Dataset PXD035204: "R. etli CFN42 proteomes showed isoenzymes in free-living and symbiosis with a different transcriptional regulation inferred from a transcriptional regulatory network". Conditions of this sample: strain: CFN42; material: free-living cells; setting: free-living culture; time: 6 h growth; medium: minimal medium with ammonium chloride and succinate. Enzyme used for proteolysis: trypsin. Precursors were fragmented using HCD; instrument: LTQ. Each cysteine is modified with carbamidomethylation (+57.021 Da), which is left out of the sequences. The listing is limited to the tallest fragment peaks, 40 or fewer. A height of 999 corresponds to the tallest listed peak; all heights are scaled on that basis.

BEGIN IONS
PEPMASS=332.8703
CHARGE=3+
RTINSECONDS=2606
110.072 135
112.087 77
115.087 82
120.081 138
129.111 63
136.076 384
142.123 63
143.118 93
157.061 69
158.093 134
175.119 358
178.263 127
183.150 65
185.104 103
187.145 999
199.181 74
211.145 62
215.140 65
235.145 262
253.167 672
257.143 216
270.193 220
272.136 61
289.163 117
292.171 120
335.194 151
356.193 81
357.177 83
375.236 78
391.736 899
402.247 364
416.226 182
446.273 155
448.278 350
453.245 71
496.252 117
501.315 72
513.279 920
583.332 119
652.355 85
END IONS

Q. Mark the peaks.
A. y1+ +R (175.119), y4+ +PSG (416.226), y5+ +P (513.279), y5++ (257.143), y6++ +R (335.194), y7++ +I (391.736), y8++ +L (448.278), b2+ +TL (215.140), y1-NH3+ (158.093), y5-NH3+ (496.252), y6-NH3+ (652.355), a2+ (187.145), internal IR (270.193), imm(R-NH3) (112.087)

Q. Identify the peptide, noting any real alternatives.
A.
* TLIRPPSGR [0.99]

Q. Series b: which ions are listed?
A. b2.

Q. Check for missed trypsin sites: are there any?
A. No.

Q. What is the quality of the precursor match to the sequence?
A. From the calculated m/z, 332.8698, an error of +1.5 ppm follows.

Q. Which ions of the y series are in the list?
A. y1, y4, y5, y6, y7 and y8.